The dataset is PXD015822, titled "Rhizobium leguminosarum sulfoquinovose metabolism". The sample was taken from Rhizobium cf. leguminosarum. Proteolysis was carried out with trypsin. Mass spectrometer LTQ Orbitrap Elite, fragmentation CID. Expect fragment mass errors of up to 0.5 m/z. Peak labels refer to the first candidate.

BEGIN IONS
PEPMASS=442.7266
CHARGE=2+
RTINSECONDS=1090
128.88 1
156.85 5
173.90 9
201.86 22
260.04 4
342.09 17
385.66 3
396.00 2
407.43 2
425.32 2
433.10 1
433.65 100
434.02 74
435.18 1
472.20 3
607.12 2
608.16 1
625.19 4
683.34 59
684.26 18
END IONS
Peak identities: {"y2": 260.04, "y4": 472.20, "y6": 683.34, "y6^2": 342.09, "y7^2": 385.66, "b2": 201.86, "b6": 625.19, "b6-18": 607.12, "a2": 173.90, "prec-18^2": 433.65, "y6 iso1": 684.26}
Peptide call: NSPNPDIK
Confidence in the match: 99%
Modified residues: none
Chemical formula: C37H61N11O14
Calculated monoisotopic mass: 883.4399 Da
Matched intensity: 73%
Bonds covered: 4 of 7
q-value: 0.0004
Measured neutral mass: 883.439 Da
Order not fixed by the main ion series: P3-N4, P5-D6, I7-K8